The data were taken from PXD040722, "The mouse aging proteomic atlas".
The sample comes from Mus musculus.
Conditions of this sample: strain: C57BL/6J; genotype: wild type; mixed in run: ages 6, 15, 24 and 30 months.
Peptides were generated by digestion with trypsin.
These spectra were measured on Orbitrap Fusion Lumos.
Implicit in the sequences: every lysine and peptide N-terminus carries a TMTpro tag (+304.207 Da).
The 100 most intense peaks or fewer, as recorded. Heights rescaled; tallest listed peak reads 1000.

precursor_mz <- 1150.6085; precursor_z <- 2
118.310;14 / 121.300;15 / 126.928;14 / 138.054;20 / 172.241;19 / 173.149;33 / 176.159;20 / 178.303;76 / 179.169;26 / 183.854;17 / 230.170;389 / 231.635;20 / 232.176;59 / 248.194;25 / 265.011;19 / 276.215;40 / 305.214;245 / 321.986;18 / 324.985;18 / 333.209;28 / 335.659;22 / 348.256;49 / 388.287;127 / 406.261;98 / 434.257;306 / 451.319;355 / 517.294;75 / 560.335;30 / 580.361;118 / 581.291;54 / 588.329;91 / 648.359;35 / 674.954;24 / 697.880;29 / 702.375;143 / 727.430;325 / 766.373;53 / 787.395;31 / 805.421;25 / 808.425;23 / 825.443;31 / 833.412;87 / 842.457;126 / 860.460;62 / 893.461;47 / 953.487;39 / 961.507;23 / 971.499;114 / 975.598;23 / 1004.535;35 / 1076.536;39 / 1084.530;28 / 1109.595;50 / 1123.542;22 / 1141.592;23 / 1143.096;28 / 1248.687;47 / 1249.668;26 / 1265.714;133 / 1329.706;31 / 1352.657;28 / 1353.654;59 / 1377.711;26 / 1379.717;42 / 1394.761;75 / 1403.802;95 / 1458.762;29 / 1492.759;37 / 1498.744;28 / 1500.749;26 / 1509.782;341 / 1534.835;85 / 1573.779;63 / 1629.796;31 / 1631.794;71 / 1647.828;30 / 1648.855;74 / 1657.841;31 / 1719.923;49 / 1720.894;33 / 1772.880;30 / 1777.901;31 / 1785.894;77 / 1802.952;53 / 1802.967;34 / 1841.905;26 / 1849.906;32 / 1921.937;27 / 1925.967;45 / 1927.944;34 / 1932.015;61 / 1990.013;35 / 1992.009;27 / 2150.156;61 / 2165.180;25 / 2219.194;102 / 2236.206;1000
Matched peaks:
- 451.32: y1
- 580.36: y2
- 727.43: y3
- 842.46: y4
- 971.50: y5
- 1403.80: y6
- 1534.84: y7
- 1719.92: y9
- 860.46: y9++
- 434.26: b1
- 581.29: b2
- 766.37: b4
- 1329.71: b6
- 1458.76: b7
- 1573.78: b8
- 787.40: b8++
- 1849.91: b10
- 953.49: y5-H2O
- 1802.95: y10-CH4SO
- 517.29: b2-CH4SO
- 588.33: b3-CH4SO
- 702.38: b4-CH4SO
- 833.41: b5-CH4SO
- 1265.71: b6-CH4SO
- 1394.76: b7-CH4SO
- 1509.78: b8-CH4SO
- 1785.89: b10-CH4SO
- 406.26: a1
- 1141.59: p-H2O++
- 305.21: tag ion
Likeliest peptide: EM[Oxidation]ANMKEDFEK [99%]
Mods: oxidation on M2; Calculated monoisotopic mass: 2299.2010 Da; Explained intensity: 48%; Bonds covered: 9 of 10; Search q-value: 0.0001; Protein's organism: Mus musculus; Measured neutral mass: 2299.202 Da; Order not fixed by the main ion series: A3-N4